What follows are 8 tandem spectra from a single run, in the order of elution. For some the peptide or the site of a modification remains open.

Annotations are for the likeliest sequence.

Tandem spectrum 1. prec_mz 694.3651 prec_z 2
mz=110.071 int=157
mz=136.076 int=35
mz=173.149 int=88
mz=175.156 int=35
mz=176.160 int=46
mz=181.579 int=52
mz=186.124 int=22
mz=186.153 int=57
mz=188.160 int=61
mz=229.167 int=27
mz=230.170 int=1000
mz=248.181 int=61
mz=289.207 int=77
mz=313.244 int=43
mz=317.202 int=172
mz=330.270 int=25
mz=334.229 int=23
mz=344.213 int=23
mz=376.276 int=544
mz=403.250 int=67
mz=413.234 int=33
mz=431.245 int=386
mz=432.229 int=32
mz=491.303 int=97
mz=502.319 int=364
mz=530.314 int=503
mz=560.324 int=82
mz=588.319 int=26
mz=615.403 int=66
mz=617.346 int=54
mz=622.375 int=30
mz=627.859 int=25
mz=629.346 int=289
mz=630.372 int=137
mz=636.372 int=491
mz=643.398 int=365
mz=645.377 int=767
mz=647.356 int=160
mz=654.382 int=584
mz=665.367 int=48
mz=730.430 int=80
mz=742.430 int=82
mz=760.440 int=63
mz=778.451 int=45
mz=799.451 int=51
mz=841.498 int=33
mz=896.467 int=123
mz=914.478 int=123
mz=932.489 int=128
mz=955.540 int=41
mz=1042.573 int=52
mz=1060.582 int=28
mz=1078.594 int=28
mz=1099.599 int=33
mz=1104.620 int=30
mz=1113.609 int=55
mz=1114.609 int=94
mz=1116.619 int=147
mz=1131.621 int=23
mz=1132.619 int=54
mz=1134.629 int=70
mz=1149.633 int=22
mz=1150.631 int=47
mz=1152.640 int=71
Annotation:
ion	m/z
intact tag	230.170
parent-H3PO4^2	645.377
y1	376.276
b3	530.314
b2	431.245
b4	643.398
a3	502.319
b1	317.202
y4-H3PO4	647.356
b7-H3PO4	914.478
y2	491.303
y3-H3PO4	560.324
b5	730.430
a1	289.207
a2	403.250
a4	615.403
y5-H3PO4	760.440
b6-H3PO4	799.451
b2-H2O	413.234
Possible peptides:
1. (+229.16)-SNVISS(+79.97)DK(+229.16) - 98%
Cleavages seen: 7 of 7
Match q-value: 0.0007
Organism: Plasmodium falciparum

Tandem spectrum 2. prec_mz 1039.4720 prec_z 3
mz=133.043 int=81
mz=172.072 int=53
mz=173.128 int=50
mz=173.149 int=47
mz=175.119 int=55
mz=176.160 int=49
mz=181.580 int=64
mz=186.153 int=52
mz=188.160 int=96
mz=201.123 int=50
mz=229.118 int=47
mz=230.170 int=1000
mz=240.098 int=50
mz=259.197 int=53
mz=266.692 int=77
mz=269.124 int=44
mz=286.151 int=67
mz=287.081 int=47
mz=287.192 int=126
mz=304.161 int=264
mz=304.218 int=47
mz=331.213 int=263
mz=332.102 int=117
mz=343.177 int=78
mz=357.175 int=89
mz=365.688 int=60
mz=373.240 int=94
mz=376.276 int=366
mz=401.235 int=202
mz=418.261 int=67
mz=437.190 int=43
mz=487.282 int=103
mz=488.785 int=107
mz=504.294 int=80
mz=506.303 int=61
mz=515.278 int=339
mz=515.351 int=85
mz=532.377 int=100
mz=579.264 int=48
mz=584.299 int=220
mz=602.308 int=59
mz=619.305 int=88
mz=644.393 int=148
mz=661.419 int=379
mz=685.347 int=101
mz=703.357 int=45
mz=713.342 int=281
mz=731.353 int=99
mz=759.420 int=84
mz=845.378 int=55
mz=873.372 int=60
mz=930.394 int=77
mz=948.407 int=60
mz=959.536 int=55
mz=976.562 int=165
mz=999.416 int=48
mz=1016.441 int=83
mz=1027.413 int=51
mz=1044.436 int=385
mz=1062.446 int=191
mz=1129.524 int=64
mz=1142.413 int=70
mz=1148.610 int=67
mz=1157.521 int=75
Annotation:
ion	m/z
intact tag	230.170
b8-H3PO4	1044.436
y3	661.419
y1	376.276
b3	515.278
b5-H3PO4	713.342
y3^2	331.213
b4-H3PO4	584.299
b2	401.235
y6	976.562
y3-NH3	644.393
b1	287.192
int(C(+57.02)GN)	332.102
y6^2	488.785
a3	487.282
y2	532.377
a2	373.240
y2-NH3	515.351
y4-NH3	759.420
imm C(cam)	133.043
b7-H3PO4	930.394
y2^2	266.692
b9-H3PO4	1157.521
b8	1142.413
y8	1148.610
int(ER)	286.151
b6-H3PO4	873.372
y6-NH3	959.536
int(GN)	172.072
a1	259.197
int(SL-CO)	173.128
int(SL)	201.123
int(VE)	229.118
Possible peptides:
1. (+229.16)-GNNS(+79.97)EC(+57.02)GNIVEEQNNGDSLDERK(+229.16) - 99%
Cleavages seen: 9 of 22
Organism: Plasmodium falciparum

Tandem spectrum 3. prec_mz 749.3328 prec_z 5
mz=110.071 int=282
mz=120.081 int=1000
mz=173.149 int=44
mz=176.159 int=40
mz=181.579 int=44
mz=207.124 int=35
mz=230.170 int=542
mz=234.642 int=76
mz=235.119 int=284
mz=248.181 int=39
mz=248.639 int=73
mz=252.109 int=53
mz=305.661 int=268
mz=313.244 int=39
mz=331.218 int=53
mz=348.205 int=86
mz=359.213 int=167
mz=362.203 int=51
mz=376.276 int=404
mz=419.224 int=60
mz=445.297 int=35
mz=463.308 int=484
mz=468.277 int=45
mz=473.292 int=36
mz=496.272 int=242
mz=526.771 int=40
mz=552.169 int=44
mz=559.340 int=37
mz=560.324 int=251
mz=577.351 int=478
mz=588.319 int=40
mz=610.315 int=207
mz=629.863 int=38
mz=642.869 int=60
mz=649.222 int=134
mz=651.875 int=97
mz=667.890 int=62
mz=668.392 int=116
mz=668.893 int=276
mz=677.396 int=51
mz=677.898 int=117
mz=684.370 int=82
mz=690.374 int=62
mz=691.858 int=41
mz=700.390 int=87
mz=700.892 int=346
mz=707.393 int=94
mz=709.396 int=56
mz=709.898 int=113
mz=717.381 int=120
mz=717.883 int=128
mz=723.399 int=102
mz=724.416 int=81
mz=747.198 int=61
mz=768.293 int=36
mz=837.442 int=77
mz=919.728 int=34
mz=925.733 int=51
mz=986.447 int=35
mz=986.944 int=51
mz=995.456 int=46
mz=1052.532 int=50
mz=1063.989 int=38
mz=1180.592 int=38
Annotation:
ion	m/z
imm F	120.081
intact tag	230.170
y2	463.308
y3	577.351
y1	376.276
int(HP)	235.119
imm H	110.071
b3^2	305.661
y3-NH3	560.324
b2	496.272
b3	610.315
b1	359.213
b4	723.399
y4-NH3	707.393
y4	724.416
b5	837.442
b2^2	248.639
int(PHS(+79.97)DDD)	747.198
b5^2	419.224
a1	331.218
int(HN)	252.109
b4^2	362.203
b15-NH3^2 M+1	986.944
b7	1052.532
a2	468.277
b7^2	526.771
b8	1180.592
y3-H2O	559.340
b15-NH3^2	986.447
y2-H2O	445.297
int(HP-CO)	207.124
Possible peptides:
1. (+229.16)-EHNINTNQTHNNNNNHPHS(+79.97)DDDFFNSK(+229.16) - 55%
2. (+229.16)-EHNINTNQT(+79.97)HNNNNNHPHSDDDFFNSK(+229.16) - 35%
The doubt is over which residue is modified.
Organism: Plasmodium falciparum

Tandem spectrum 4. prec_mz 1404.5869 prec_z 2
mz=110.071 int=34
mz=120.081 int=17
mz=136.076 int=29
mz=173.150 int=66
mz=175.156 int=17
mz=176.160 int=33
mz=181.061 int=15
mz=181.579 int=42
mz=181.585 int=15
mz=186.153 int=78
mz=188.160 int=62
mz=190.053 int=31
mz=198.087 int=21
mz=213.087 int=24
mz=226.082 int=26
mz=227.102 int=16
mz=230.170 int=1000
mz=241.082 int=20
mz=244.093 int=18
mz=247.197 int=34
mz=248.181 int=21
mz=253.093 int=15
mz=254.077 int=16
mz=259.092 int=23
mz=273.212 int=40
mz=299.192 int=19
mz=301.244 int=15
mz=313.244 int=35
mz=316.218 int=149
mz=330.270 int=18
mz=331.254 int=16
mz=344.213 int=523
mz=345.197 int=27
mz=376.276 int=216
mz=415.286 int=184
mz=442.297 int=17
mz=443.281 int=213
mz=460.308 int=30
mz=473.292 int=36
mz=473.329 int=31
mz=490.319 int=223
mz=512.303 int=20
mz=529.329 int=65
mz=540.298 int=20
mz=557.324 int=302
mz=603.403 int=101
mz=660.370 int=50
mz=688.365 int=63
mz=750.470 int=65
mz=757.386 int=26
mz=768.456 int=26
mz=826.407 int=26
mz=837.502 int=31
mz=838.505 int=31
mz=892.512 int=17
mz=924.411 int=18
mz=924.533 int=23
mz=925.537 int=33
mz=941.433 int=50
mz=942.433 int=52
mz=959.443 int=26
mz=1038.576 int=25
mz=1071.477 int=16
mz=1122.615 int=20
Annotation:
ion	m/z
intact tag	230.170
b1	344.213
b3	557.324
y2	490.319
y1	376.276
b2	443.281
a2	415.286
a1	316.218
y3	603.403
a3	529.329
y4	750.470
b4	688.365
a4	660.370
y2-NH3	473.292
y5 M+1	838.505
y5	837.502
b5-H3PO4	757.386
int(EN-H2O)	226.082
y7	1038.576
y6	924.533
b3-NH3	540.298
int(EN)	244.093
imm F	120.081
Possible peptides:
1. (+229.16)-NVNMS(+79.97)S(+79.97)DENENM(+15.99)NSSFINK(+229.16) - 70%
2. (+229.16)-NVNMS(+79.97)SDENENM(+15.99)NS(+79.97)SFINK(+229.16) - 15%
3. (+229.16)-NVNMSS(+79.97)DENENM(+15.99)NS(+79.97)SFINK(+229.16) - 10%
The doubt is over which residue is modified.
Organism: Plasmodium falciparum

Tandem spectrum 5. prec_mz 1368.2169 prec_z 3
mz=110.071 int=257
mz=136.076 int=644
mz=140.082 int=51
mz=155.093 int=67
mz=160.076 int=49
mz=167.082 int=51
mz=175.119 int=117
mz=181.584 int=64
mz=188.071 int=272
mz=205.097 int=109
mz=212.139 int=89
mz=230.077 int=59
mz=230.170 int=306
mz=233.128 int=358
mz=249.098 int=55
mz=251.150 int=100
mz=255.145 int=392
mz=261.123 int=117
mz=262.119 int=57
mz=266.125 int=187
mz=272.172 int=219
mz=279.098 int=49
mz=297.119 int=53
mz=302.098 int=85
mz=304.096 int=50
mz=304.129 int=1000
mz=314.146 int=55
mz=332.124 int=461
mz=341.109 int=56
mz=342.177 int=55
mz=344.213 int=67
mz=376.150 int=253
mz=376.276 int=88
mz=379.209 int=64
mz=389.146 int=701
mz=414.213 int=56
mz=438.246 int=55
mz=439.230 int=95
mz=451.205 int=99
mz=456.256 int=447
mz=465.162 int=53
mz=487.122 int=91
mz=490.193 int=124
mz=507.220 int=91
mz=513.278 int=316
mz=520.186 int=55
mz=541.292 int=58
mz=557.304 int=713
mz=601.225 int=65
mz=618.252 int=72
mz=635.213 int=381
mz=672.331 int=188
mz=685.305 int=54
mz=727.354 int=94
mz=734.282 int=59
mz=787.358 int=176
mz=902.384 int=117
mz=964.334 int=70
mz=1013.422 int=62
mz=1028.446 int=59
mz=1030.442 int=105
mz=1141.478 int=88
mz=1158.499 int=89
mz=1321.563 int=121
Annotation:
ion	m/z
y5	557.304
b4-H3PO4	389.146
imm Y	136.076
b3-H3PO4	332.124
y4	456.256
y2-NH3	255.145
b6-H3PO4	635.213
int(PY-CO)	233.128
imm H	110.071
int(PYD)	376.150
y2	272.172
y6	672.331
int(HQ)	266.125
y7	787.358
int(PYDN)	490.193
y11	1321.563
y1	175.119
int(PY)	261.123
y8	902.384
y9	1030.442
int(LH)	251.150
int(HQGQ)	451.205
y4-NH3	439.230
b4	487.122
y10	1158.499
y10-NH3	1141.478
int(DDA)	302.098
int(PYDNQ)	618.252
b9-H3PO4	964.334
int(LHQ)	379.209
y9-NH3	1013.422
int(DN)	230.077
b7-H3PO4	734.282
int(YLH)	414.213
int(QGQ)	314.146
y4-H2O	438.246
y3-NH3	342.177
b5-H3PO4	520.186
int(DDAY)	465.162
int(GMD)	304.096
int(YD)	279.098
Possible peptides:
1. (+42.01)-GS(+79.97)YGMDVDDAYLHQGQYAAPYDNQYQQDDDTPSPR - 90%
Cleavages seen: 11 of 34
Organism: Plasmodium falciparum

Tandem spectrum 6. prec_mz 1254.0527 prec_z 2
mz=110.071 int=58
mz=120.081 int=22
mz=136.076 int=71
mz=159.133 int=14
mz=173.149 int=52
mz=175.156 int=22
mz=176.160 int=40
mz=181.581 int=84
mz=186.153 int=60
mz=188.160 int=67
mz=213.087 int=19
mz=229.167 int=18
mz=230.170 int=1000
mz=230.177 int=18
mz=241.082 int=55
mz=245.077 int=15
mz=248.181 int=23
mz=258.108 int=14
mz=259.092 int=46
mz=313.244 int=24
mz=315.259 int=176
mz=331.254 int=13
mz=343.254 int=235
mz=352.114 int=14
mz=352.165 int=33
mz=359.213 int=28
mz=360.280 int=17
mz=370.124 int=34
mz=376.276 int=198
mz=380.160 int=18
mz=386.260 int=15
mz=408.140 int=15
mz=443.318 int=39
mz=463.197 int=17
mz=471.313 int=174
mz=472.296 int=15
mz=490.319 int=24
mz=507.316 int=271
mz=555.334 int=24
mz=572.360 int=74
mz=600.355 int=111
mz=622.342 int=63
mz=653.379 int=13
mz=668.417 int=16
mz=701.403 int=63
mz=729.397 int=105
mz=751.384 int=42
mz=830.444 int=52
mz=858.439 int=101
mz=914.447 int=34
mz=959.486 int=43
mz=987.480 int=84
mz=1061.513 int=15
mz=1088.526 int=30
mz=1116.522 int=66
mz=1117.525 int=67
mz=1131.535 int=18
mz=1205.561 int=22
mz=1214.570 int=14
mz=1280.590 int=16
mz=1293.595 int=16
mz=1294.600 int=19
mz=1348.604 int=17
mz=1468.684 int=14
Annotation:
ion	m/z
intact tag	230.170
y2	507.316
b1	343.254
y1	376.276
a1	315.259
b2	471.313
b3	600.355
b4	729.397
b5	858.439
b6	987.480
a3	572.360
imm Y	136.076
b7 M+1	1117.525
b7	1116.522
a4	701.403
y3	622.342
int(EE-H2O)	241.082
a5	830.444
int(EE)	259.092
a6	959.486
y4	751.384
a2	443.318
y5	914.447
a7	1088.526
imm F	120.081
y8-H3PO4 M+1	1294.600
b9-H3PO4	1348.604
y8-H3PO4	1293.595
int(ED)	245.077
y6	1061.513
int(YED)	408.140
int(QE)	258.108
Possible peptides:
1. (+229.16)-LQEEEEEYS(+79.97)FYEDMK(+229.16) - 98%
Cleavages seen: 13 of 14
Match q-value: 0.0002
Organism: Plasmodium falciparum

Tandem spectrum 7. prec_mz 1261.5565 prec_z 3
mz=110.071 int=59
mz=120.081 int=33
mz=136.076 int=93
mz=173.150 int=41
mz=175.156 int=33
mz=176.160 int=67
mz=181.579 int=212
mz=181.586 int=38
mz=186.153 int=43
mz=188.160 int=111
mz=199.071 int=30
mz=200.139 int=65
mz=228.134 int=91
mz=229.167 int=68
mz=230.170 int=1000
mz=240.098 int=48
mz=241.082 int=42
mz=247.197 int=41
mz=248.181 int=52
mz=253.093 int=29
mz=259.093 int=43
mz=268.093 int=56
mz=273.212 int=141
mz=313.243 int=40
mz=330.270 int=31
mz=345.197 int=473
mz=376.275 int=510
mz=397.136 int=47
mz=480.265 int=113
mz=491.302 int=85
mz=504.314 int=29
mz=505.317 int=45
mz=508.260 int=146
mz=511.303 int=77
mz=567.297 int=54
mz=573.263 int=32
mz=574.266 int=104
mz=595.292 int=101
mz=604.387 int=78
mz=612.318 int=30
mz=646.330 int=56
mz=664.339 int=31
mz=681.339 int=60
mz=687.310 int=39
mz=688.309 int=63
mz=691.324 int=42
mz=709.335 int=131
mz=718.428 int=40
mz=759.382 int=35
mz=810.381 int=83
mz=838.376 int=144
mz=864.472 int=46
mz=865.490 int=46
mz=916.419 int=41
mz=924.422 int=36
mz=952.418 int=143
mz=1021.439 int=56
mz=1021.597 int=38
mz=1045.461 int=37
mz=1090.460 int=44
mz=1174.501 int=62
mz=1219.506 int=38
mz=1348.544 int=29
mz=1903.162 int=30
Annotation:
ion	m/z
intact tag	230.170
y1	376.275
b1	345.197
b2	508.260
b5	838.376
b6	952.418
b4	709.335
a2	480.265
b3	595.292
imm Y	136.076
int(IN)	228.134
y2	491.302
a5	810.381
y3	604.387
y6^2	511.303
int(IN-CO)	200.139
a4	681.339
b7-H3PO4	1021.439
a3	567.297
y5	865.490
int(EE)	259.093
int(EE-H2O)	241.082
b4-H2O	691.324
y4	718.428
y6	1021.597
a6	924.422
imm F	120.081
Possible peptides:
1. (+229.16)-DYSNENS(+79.97)S(+79.97)EEININIEENYDRFNIDK(+229.16) - 50%
2. (+229.16)-DYSNENS(+79.97)SEEININIEENY(+79.97)DRFNIDK(+229.16) - 30%
3. (+229.16)-DYSNENSS(+79.97)EEININIEENY(+79.97)DRFNIDK(+229.16) - 20%
The doubt is over which residue is modified.
Organism: Plasmodium falciparum

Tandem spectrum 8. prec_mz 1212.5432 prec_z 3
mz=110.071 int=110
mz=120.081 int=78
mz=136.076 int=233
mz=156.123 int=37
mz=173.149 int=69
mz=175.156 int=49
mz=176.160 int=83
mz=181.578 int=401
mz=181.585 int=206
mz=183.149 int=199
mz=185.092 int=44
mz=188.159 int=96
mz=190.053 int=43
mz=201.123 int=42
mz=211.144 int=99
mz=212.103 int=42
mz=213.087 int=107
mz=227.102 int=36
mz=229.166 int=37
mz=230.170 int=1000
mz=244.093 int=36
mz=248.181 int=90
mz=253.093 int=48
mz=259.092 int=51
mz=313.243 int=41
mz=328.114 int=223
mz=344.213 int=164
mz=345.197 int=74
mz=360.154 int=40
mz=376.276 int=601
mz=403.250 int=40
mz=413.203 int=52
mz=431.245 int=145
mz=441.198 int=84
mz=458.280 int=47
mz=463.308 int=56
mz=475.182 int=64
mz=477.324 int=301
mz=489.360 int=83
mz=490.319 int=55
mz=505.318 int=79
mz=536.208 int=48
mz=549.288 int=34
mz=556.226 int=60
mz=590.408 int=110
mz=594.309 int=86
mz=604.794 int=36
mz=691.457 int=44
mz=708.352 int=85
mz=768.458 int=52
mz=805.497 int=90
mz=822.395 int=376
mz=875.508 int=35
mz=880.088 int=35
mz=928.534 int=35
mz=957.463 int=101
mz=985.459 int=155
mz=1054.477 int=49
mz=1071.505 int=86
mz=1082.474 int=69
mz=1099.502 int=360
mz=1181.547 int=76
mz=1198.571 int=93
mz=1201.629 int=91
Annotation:
ion	m/z
intact tag	230.170
y1	376.276
b5	822.395
b7	1099.502
y2	477.324
imm Y	136.076
int(PDD)	328.114
int(PI-CO)	183.149
b1	344.213
b6	985.459
b2	431.245
y3	590.408
int(PD)	213.087
a6	957.463
int(PI)	211.144
b8	1198.571
y5	805.497
a7	1071.505
b3	594.309
b4	708.352
int(PDDL)	441.198
imm F	120.081
b8-NH3	1181.547
b7-NH3	1082.474
int(FPDD)	475.182
int(PDDLD)	556.226
y4	691.457
int(PD-CO)	185.092
y5^2	403.250
int(FPD)	360.154
int(DQ)	244.093
Possible peptides:
1. (+229.16)-NSYNNYNVPIFPDDLDQT(+79.97)S(+79.97)EDNTITK(+229.16) - 98%
Cleavages seen: 13 of 25
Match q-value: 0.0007
Organism: Plasmodium falciparum

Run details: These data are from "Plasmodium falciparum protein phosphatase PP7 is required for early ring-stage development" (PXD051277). The sample was taken from Plasmodium falciparum 3D7. Sample conditions: strain: 3D7 DiCre PP7-HA:loxP; material: schizonts (saponin-lysed parasite pellet); medium: RPMI 1640 with Albumax II in human erythrocytes; extract: SMOAC phosphopeptide enrichment, basic reversed-phase fractionation; tmt channels: vehicle (DMSO) vs rapamycin-induced PP7 disruption, 5 each; fraction: fraction 4. Protein cleavage by trypsin. These are HCD spectra acquired on Orbitrap Eclipse.